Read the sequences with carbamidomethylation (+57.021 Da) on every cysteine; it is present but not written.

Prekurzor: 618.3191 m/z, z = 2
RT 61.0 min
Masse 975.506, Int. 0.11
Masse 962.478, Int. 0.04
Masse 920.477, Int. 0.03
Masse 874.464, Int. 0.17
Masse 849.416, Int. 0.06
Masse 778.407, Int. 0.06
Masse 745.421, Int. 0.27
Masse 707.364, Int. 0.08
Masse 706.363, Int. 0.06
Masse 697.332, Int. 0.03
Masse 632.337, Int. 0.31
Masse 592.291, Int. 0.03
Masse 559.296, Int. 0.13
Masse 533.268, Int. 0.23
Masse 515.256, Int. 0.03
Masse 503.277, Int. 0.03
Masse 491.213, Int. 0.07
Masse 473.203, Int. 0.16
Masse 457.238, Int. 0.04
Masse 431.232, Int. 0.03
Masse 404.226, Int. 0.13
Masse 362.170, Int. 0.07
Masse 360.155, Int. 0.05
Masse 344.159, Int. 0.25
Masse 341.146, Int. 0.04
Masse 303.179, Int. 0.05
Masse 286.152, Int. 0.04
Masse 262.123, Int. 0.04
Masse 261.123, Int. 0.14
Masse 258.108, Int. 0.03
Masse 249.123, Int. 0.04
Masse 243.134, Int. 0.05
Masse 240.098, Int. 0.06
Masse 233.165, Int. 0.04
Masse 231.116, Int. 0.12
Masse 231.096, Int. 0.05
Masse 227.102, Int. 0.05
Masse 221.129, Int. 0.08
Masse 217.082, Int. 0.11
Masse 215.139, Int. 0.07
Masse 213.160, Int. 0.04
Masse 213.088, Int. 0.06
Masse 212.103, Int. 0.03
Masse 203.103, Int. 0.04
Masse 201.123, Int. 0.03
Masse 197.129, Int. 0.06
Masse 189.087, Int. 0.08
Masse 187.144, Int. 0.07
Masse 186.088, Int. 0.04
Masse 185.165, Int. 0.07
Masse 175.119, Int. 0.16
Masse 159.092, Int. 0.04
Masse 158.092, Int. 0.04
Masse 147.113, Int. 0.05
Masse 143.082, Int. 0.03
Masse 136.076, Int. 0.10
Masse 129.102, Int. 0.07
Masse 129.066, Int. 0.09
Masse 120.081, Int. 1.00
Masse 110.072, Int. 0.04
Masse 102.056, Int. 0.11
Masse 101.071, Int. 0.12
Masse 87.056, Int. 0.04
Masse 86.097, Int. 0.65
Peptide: [Acetyl]-AFTELVETQR (99%)
Formula: C54H86N14O19
Calculated monoisotopic mass: 1234.6194 Da
Error: +3.5 ppm
Bond coverage: 8 of 9
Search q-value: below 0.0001
Order not fixed by the main ion series: A1-F2
Assigned peaks: 175.119 y1, 303.179 y2, 404.226 y3, 533.268 y4, 632.337 y5, 745.421 y6, 874.464 y7, 975.506 y8, 261.123 b2, 362.170 b3, 491.213 b4, 158.092 y1-17, 286.152 y2-17, 515.256 y4-18, 344.159 b3-18, 473.203 b4-18, 185.165 int(LV-28), 203.103 int(TE-28), 213.088 int(TE-18), 213.160 int(LV), 215.139 int(EL-28), 221.129 int(FT-28), 231.096 int(TE), 243.134 int(EL), 249.123 int(FT), 86.097 L/I immonium, 101.071 Q immonium, 102.056 E immonium, 120.081 F immonium

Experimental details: The protease used was trypsin. Fragmentation was done with HCD.